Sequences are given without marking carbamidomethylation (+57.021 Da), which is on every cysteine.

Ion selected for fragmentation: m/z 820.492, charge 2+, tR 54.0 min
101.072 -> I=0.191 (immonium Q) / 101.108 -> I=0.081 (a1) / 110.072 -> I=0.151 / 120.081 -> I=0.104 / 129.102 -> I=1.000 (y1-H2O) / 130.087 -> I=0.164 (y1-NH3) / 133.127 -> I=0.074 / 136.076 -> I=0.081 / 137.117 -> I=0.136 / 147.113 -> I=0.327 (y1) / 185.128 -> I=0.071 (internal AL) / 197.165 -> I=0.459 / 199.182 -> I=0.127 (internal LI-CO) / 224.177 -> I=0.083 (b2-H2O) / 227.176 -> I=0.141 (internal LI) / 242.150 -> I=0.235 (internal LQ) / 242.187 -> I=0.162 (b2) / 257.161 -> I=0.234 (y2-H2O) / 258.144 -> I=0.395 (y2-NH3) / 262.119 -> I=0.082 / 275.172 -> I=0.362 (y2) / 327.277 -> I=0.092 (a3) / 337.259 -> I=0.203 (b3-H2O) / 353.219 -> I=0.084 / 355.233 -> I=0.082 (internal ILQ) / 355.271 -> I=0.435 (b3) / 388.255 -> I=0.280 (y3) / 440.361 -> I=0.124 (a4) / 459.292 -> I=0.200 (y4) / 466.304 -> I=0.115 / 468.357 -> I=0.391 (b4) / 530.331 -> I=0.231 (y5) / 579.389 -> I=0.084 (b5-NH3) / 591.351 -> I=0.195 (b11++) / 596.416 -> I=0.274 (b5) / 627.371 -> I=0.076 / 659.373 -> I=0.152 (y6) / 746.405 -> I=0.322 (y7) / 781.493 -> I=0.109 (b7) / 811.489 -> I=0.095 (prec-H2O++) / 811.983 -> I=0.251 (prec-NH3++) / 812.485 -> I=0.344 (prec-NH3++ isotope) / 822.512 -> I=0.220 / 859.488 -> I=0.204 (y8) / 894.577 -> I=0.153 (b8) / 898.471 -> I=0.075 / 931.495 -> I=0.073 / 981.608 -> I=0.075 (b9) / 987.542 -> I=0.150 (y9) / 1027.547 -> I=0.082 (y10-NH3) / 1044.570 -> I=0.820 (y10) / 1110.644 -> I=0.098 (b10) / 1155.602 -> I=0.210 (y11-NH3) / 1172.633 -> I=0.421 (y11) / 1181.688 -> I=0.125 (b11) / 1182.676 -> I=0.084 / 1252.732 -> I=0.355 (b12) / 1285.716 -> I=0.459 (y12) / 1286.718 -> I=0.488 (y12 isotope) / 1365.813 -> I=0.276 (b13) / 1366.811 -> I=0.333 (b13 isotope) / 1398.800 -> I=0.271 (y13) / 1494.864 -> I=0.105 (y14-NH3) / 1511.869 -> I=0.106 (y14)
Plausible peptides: {"KLILQGQLSEAALQK": "firm"}
Theoretical neutral mass: 1638.9669 Da; Matched intensity: 87%; Protein: Ganglioside-induced differentiation-associated protein 2 (GDAP2, Q9NXN4); Protein's organism: Homo sapiens; Order not fixed by the main ion series: none

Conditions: In terms of species, the sample is from Homo sapiens. Sample conditions: extract: whole proteome; method: triplex SILAC (light/medium/heavy), basic reversed-phase fractionation, Q Exactive; silac mix: light DMSO, medium lenalidomide 1 uM, heavy lenalidomide 10 uM; fraction: 11. Digestion enzyme: trypsin. Ions fragmented via HCD.